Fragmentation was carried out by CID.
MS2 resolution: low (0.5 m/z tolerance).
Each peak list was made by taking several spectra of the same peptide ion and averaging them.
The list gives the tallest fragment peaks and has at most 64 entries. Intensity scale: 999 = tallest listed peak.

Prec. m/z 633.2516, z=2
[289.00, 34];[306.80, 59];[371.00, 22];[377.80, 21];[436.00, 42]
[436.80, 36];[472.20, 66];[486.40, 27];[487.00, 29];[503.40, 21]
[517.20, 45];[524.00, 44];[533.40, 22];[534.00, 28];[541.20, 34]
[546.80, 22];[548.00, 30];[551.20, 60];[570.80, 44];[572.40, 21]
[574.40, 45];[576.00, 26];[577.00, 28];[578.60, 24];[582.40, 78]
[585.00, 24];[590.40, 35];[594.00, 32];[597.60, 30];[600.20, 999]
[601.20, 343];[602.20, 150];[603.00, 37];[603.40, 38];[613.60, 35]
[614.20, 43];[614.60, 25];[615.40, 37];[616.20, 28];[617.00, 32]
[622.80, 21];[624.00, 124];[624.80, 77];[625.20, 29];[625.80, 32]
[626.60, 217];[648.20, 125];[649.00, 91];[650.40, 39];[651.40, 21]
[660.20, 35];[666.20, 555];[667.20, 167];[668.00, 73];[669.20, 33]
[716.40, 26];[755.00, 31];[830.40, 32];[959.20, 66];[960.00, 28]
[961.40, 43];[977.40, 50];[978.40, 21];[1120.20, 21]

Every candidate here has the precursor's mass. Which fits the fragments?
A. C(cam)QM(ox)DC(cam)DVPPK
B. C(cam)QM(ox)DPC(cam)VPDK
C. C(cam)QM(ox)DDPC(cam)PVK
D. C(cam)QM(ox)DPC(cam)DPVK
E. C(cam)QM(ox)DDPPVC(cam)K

(E)
A count of matched b and y ions gives 5 for A, 6 for B, 8 for C, 6 for D and 10 for E.

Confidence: 99%
Ion assignments:
436.00: b3
534.00: b4-NH3
551.20: b4
600.20: y5
601.20: y5 M+1
624.00: prec-H2O++
648.20: b5-H2O
666.20: b5
667.20: b5 M+1
830.40: y7
977.40: y8
978.40: y8 M+1